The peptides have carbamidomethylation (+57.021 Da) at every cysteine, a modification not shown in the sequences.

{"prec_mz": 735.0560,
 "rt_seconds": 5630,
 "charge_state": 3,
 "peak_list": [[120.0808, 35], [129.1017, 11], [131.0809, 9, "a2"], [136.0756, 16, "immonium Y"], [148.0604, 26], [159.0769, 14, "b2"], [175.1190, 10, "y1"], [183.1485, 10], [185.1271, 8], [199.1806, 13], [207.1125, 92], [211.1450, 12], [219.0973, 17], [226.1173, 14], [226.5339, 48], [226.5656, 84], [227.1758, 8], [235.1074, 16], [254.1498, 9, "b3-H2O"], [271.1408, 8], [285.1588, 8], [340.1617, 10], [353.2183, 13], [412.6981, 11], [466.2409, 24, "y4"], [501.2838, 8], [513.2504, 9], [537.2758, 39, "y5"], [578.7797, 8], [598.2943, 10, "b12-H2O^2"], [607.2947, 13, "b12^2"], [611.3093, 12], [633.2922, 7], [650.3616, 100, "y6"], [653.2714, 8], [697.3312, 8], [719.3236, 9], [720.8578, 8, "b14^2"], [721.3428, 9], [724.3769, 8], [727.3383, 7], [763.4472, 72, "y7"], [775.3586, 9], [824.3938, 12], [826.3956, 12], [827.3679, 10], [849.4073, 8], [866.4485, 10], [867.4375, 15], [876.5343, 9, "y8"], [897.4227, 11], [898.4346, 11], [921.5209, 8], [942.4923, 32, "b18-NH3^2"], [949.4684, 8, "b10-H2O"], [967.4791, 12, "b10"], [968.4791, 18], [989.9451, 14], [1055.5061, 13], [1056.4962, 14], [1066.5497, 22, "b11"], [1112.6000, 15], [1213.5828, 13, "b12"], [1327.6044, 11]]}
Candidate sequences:
  GTLGTIHATDVM[Oxidation]NLILAYAGR, 99%
Precursor mass error: -0.2 ppm | Intensity explained: 37% | Cleavages seen: 10 of 20 | Protein: Probable 2,3-bisphosphoglycerate-independent phosphoglycerate mutase (apgM, A0ABX5QQ66) | Residues: 377-397 | Neutral mass: 2202.146 Da | Order not shown by the fragments: G1-T2, L3-D10, Y18-G20

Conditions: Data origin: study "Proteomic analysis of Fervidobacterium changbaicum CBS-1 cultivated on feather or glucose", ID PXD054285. The sample comes from Fervidobacterium changbaicum. The sample: strain: CBS-1; genome: CP026721. Enzyme: trypsin. Instrument for these spectra: Orbitrap Exploris 480.